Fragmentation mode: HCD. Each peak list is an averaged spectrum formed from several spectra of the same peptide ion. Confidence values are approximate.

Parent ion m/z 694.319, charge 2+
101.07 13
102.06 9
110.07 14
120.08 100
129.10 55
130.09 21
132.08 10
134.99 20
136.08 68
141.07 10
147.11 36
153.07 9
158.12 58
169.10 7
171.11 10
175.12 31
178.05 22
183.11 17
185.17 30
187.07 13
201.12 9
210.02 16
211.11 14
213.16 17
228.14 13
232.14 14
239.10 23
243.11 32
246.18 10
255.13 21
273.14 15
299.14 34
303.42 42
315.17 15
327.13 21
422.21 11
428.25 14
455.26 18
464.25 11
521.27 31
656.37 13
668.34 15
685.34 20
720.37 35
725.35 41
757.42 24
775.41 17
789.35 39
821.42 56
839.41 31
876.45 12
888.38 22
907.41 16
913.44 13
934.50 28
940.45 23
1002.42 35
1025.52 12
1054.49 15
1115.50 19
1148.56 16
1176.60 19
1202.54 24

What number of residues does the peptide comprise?
It contains 13 residues.

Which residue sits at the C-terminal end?
Lysine, i.e. K.

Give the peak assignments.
{"147.11": "y1+", "246.18": "y2+", "464.25": "y4+", "521.27": "y5+", "839.41": "y8+", "940.45": "y9+", "1054.49": "y10+", "187.07": "b2+", "129.10": "y1-H2O+", "130.09": "y1-NH3+", "775.41": "y8-CH4SO+", "876.45": "y9-CH4SO+", "120.08": "Imm-F"}

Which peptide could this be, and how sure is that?
#1 ADFNTNGFGAM(ox)VK: 99%

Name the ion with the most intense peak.
m/z: 120.08 | Ion: Imm-F | Description: the immonium ion of phenylalanine

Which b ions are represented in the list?
b2.